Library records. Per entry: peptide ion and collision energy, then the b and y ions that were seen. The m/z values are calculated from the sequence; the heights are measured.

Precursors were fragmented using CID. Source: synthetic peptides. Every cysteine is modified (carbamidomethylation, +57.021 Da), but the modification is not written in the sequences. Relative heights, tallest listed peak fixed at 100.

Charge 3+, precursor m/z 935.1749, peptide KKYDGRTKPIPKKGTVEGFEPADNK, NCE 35
261.156	1	y(2)
420.261	2	b(3)
535.287	18	b(4)
537.806	2	b(9)^2
544.273	31	y(5)
594.348	10	b(10)^2
632.296	1	y(12)^2
642.875	3	b(11)^2
673.315	2	y(6)
696.344	4	y(13)^2
706.922	8	b(12)^2
748.410	5	b(6)
760.391	2	y(14)^2
770.970	26	b(13)^2
799.480	10	b(14)^2
808.918	15	y(15)^2
820.384	7	y(7)
849.458	5	b(7)
850.004	3	b(15)^2
877.405	26	y(8)
899.539	14	b(16)^2
913.986	8	y(17)^2
964.060	16	b(17)^2
977.553	11	b(8)
992.571	4	b(18)^2
1006.448	13	y(9)
1028.557	2	y(19)^2
1066.105	20	b(19)^2
1105.516	2	y(10)
1106.608	4	y(20)^2
1130.626	100	b(20)^2
1135.119	42	y(21)^2
1179.152	5	b(21)^2
1187.690	35	b(10)
1192.632	4	y(22)^2
1206.564	9	y(11)
1214.671	11	b(22)^2
1263.585	52	y(12)
1272.184	94	b(23)^2
1274.164	13	y(23)^2
1284.742	3	b(11)
1338.211	7	y(24)^2
1391.680	7	y(13)
1412.837	8	b(12)
1826.965	2	y(17)

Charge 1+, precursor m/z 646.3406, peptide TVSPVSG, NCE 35
201.123	1	b(2)
262.140	2	y(3)
288.155	2	b(3)
359.193	100	y(4)
385.208	2	b(4)
446.225	82	y(5)
484.277	27	b(5)
571.309	39	b(6)

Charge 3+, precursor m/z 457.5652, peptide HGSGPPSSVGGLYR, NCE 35
175.119	1	y(1)
267.127	2	b(6)^2
283.158	2	y(5)^2
310.643	2	b(7)^2
332.692	5	y(6)^2
338.182	7	y(2)
339.141	3	b(4)
354.159	3	b(8)^2
376.208	5	y(7)^2
403.693	54	b(9)^2
432.204	29	b(10)^2
436.194	3	b(5)
451.266	24	y(3)
508.288	34	y(4)
517.257	11	b(12)^2
565.309	100	y(5)
598.788	3	b(13)^2
620.279	3	b(7)
664.378	6	y(6)
707.311	7	b(8)
751.410	1	y(7)

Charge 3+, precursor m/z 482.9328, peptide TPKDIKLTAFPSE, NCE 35
148.060	5	y(1)
199.108	2	b(2)
235.092	3	y(2)
332.145	18	y(3)
342.208	4	b(6)^2
398.750	4	b(7)^2
442.230	23	b(4)
446.742	3	y(8)^2
449.274	4	b(8)^2
484.792	1	b(9)^2
503.284	5	y(9)^2
550.251	5	y(5)
555.314	3	b(5)
558.327	59	b(10)^2
606.853	11	b(11)^2
624.845	1	y(11)^2
650.369	100	b(12)^2
651.298	17	y(6)
683.409	2	b(6)

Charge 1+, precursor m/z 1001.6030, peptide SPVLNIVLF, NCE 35
397.245	3	b(4)
491.323	2	y(4)
511.287	11	b(5)
605.366	4	y(5)
624.372	55	b(6)
718.450	4	y(6)
723.440	66	b(7)
836.524	100	b(8)

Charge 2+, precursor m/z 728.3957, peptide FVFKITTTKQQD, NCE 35
247.144	11	b(2)
262.103	5	y(2)
360.680	1	y(6)^2
390.162	7	y(3)
394.213	13	b(3)
411.204	3	y(7)^2
518.257	21	y(4)
522.307	21	b(4)
531.793	15	y(9)^2
533.818	1	b(9)^2
597.848	14	b(10)^2
605.327	68	y(10)^2
619.305	26	y(5)
635.392	68	b(5)
654.862	9	y(11)^2
661.877	44	b(11)^2
720.352	37	y(6)
736.439	14	b(6)
821.400	100	y(7)
837.487	12	b(7)
934.484	70	y(8)
938.535	25	b(8)
1062.579	17	y(9)
1066.630	28	b(9)
1194.688	25	b(10)
1209.647	16	y(10)

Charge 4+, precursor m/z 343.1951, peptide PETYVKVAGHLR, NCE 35
175.119	6	y(1)
185.112	3	y(5)^3
213.135	9	y(3)^2
227.103	100	b(2)
241.645	9	y(4)^2
260.833	3	y(7)^3
277.164	14	y(5)^2
288.203	18	y(2)
293.856	2	y(8)^3
326.698	20	y(6)^2
328.150	6	b(3)
348.210	3	y(9)^3
359.692	5	b(6)^2
361.526	8	b(10)^3
381.893	22	y(10)^3
390.746	25	y(7)^2
409.226	2	b(7)^2
425.262	5	y(3)
440.280	15	y(8)^2
473.256	5	b(9)^2
482.283	12	y(4)
491.214	6	b(4)
521.811	11	y(9)^2
553.320	14	y(5)
572.335	11	y(10)^2
590.282	3	b(5)
652.389	6	y(6)

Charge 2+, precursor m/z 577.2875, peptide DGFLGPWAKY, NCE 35
173.056	1	b(2)
182.081	13	y(1)
310.176	32	y(2)
320.124	30	b(3)
381.213	14	y(3)
433.208	37	b(4)
486.751	31	b(9)^2
490.230	16	b(5)
491.263	18	y(8)^2
519.774	1	y(9)^2
664.345	32	y(5)
721.367	100	y(6)
773.362	10	b(7)
834.451	33	y(7)
844.399	50	b(8)
972.494	28	b(9)
981.519	4	y(8)

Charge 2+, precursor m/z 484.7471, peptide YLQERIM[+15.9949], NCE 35
166.053	6	y(1)
277.155	29	b(2)
279.137	7	y(2)
346.673	20	y(5)^2
403.215	7	y(6)^2
405.213	10	b(3)
435.238	10	y(3)
534.256	4	b(4)
564.281	34	y(4)
690.357	9	b(5)
692.340	100	y(5)
803.441	13	b(6)
805.424	4	y(6)

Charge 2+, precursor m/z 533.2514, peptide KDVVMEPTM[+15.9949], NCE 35
166.053	7	y(1)
244.129	4	b(2)
267.101	8	y(2)
343.198	11	b(3)
364.154	82	y(3)
442.266	40	b(4)
450.728	3	b(8)^2
493.196	77	y(4)
573.307	100	b(5)
624.237	43	y(5)
702.349	94	b(6)
723.305	18	y(6)
799.402	2	b(7)
822.374	1	y(7)
900.450	23	b(8)

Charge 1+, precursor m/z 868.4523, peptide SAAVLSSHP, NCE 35
329.182	1	b(4)
340.162	3	y(3)
427.194	5	y(4)
442.266	3	b(5)
529.298	3	b(6)
540.278	4	y(5)
616.330	3	b(7)
639.346	5	y(6)
710.383	4	y(7)
753.389	100	b(8)
781.420	3	y(8)

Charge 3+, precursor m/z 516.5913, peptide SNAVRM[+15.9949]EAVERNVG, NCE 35
175.108	1	y(2)
202.082	12	b(2)
273.119	8	b(3)
287.651	2	y(5)^2
289.151	1	y(3)
337.185	10	y(6)^2
338.166	3	b(6)^2
372.188	5	b(4)
372.704	3	y(7)^2
402.687	12	b(7)^2
437.225	3	y(8)^2
438.206	61	b(8)^2
445.252	12	y(4)
487.740	40	b(9)^2
510.743	17	y(9)^2
528.289	3	b(5)
552.261	4	b(10)^2
574.294	51	y(5)
588.793	27	y(10)^2
630.312	9	b(11)^2
638.327	53	y(11)^2
673.363	100	y(6)
675.324	9	b(6)
687.333	84	b(12)^2
730.867	2	y(13)^2
736.867	12	b(13)^2
744.400	5	y(7)
804.367	3	b(7)
873.442	1	y(8)
875.404	8	b(8)
974.472	1	b(9)